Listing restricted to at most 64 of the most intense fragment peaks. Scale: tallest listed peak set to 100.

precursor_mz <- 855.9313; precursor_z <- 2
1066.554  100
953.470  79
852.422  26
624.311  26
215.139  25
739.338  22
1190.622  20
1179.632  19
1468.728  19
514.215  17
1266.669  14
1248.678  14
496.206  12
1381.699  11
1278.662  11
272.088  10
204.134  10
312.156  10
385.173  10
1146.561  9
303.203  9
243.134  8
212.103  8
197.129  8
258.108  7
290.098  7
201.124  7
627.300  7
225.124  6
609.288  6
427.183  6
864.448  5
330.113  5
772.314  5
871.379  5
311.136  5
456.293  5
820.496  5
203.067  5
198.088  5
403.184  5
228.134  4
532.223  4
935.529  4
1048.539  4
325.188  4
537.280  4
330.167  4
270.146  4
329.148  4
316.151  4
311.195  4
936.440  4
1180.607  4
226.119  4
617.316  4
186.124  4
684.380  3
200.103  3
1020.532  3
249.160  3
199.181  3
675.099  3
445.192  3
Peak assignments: 537.280 = y4 | 624.311 = y5 | 739.338 = y6 | 852.422 = y7 | 953.470 = y8 | 1066.554 = y9 | 1179.632 = y10 | 1266.669 = y11 | 1381.699 = y12 | 1468.728 = y13 | 243.134 = b2 | 330.167 = b3 | 445.192 = b4 | 532.223 = b5 | 936.440 = y8-NH3 | 1048.539 = y9-H2O | 225.124 = b2-H2O | 312.156 = b3-H2O | 427.183 = b4-H2O | 514.215 = b5-H2O | 627.300 = b6-H2O | 215.139 = a2 | 201.124 = LS internal | 203.067 = SD internal | 272.088 = SDS-H2O internal | 290.098 = SDS internal | 316.151 = LSD internal | 403.184 = LSDS internal
ID: ELSDSIITLDSNFTR
ID confidence: 99%
Molecular formula: C73H119N19O28
Error: +0.5 ppm
Matched intensity: 67%
Bonds covered: 10 of 14
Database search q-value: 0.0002
Source protein: DASH complex subunit DAM1 (DAM1, P53267)
Position in protein: 69-83
Organism: Saccharomyces cerevisiae
Stretches of unproven order: E1-L2, N12-R15

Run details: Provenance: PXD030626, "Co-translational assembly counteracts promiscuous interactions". Source species: Saccharomyces cerevisiae. Conditions of this sample: material: affinity pull-down eluate. The peptides come from proteins digested with trypsin. The spectra were recorded on Orbitrap Fusion Lumos. The peak lists were processed by MaxQuant, which moves fragments of known charge to their 1+ m/z.